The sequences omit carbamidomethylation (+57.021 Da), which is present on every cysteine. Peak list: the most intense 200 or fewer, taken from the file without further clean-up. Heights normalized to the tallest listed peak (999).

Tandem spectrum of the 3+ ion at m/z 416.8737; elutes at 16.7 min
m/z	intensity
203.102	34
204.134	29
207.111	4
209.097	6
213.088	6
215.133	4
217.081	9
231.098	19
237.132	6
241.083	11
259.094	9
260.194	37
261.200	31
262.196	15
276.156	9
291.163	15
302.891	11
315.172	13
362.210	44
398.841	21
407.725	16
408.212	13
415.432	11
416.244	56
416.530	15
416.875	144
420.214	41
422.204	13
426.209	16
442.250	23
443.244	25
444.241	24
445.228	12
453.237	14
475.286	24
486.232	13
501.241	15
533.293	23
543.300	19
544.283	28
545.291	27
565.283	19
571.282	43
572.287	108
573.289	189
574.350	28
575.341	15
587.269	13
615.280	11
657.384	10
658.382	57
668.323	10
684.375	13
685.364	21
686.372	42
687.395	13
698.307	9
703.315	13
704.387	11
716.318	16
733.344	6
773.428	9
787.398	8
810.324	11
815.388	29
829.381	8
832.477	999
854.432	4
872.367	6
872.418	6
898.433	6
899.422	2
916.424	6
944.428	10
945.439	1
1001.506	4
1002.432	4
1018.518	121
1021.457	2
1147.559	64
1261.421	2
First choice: TEERAELSEGK, 99%
Chemical formula: C50H85N15O22
Calculated mass: 1247.5994 Da
Precursor error: -0.1 ppm
Share of listed intensity explained: 20%
Cleavages seen: 7 of 10
Observed mass: 1247.599 Da
Fragment ions: p^3+ at 416.875, y9 at 1018.518, y10 at 1147.559, y4 at 420.214, a2 at 203.102, y2 at 204.134, y5 at 533.293, b2 at 231.098, y10-18^2+ at 565.283, b6 at 716.318, y9-17^2+ at 501.241, y3-18 at 315.172, b5 at 587.269, b6-18 at 698.307, b8 at 916.424, b2-18 at 213.088, b8-18 at 898.433, y9-17 at 1001.506, b8-17 at 899.422

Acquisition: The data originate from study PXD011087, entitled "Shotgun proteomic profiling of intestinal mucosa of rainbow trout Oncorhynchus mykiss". The sample is from Oncorhynchus mykiss. Posterior intestinal mucosa scraped, pooled from 3 fish, lysed in urea/thiourea/CHAPS buffer, FASP digestion with trypsin/Lys-C, iRT peptides spiked; microflow C18 LC on TripleTOF 5600+, information-dependent acquisition (Top-40) for library, SWATH for quantification. Sample details: material: posterior intestinal mucosa; treatment: mock exposure (sterile tryptic soya broth); time: 3 days post exposure; extract: FASP tryptic digest. The protease used was trypsin. What were the spectra measured on? TripleTOF 5600.